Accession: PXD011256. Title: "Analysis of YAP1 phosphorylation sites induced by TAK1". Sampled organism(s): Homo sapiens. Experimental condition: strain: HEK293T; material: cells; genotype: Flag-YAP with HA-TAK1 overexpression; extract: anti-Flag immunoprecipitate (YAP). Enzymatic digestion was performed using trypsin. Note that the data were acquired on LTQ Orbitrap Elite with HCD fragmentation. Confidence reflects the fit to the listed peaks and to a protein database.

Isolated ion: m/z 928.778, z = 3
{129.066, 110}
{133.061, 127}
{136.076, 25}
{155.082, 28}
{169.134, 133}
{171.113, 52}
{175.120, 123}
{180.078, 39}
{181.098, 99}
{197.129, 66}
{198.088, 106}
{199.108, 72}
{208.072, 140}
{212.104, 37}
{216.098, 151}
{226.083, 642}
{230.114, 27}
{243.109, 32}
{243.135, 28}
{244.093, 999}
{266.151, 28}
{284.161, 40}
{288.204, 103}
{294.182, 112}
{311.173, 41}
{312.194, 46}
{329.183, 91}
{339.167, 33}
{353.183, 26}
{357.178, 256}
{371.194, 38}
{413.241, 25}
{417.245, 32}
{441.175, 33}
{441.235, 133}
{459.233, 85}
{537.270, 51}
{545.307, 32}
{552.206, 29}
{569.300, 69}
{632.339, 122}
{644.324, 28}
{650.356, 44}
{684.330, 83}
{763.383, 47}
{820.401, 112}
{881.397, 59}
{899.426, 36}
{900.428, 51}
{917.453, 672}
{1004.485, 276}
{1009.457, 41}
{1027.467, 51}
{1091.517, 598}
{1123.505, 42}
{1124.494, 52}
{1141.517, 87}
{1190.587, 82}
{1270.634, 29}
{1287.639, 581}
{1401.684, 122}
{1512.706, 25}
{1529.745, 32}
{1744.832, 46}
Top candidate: [Formyl]-SQLPTLEQDGGTQNPVSSPGMSQELR [75%]; or S[Formyl]QLPTLEQDGGTQNPVSSPGMSQELR [10%]
Assigned peaks, taking the likeliest candidate:
{129.066, 110} unknown
{133.061, 127} unknown
{136.076, 25} unknown
{155.082, 28} int. PG
{169.134, 133} int. PV-CO
{171.113, 52} int. PT-CO
{175.120, 123} y1
{180.078, 39} unknown
{181.098, 99} int. PT-H2O
{197.129, 66} int. PV
{198.088, 106} unknown
{199.108, 72} int. PT
{208.072, 140} unknown
{212.104, 37} int. NP
{216.098, 151} a2
{226.083, 642} b2-H2O
{230.114, 27} int. TQ
{243.109, 32} int. QN
{243.135, 28} int. LE
{244.093, 999} b2
{266.151, 28} int. PVS-H2O
{284.161, 40} int. PVS
{288.204, 103} y2
{294.182, 112} int. LPT-H2O
{311.173, 41} int. NPV
{312.194, 46} int. LPT
{329.183, 91} a3
{339.167, 33} b3-H2O
{353.183, 26} int. LEQ-H2O
{357.178, 256} b3
{371.194, 38} int. LEQ
{413.241, 25} unknown
{417.245, 32} y3
{441.175, 33} unknown
{441.235, 133} int. PTLE
{459.233, 85} y8++
{537.270, 51} b5-H2O
{545.307, 32} y4
{552.206, 29} unknown
{569.300, 69} unknown
{632.339, 122} y5
{644.324, 28} y12++
{650.356, 44} b6-H2O
{684.330, 83} unknown
{763.383, 47} y6
{820.401, 112} y7
{881.397, 59} unknown
{899.426, 36} unknown
{900.428, 51} y8-NH3
{917.453, 672} y8
{1004.485, 276} y9
{1009.457, 41} unknown
{1027.467, 51} unknown
{1091.517, 598} y10
{1123.505, 42} unknown
{1124.494, 52} unknown
{1141.517, 87} unknown
{1190.587, 82} y11
{1270.634, 29} unknown
{1287.639, 581} y12
{1401.684, 122} y13
{1512.706, 25} y14-NH3
{1529.745, 32} y14
{1744.832, 46} y17